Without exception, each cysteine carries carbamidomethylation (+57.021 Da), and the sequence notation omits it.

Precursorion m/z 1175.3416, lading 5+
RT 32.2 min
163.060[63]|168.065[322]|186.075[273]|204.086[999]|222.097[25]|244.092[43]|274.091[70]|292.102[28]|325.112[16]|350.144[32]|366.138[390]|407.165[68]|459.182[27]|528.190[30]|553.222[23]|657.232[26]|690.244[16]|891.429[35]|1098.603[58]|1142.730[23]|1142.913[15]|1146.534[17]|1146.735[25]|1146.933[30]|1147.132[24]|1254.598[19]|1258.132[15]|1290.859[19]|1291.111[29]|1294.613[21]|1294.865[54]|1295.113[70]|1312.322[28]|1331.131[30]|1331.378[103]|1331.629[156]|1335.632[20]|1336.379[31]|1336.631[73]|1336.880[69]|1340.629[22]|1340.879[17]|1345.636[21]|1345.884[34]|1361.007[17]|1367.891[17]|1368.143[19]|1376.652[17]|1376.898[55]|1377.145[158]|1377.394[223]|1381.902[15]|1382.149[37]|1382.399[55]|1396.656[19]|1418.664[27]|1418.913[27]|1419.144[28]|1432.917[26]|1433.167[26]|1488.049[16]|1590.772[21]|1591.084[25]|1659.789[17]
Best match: not identified

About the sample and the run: The enzyme used for digestion was trypsin. Method used for fragmentation: HCD.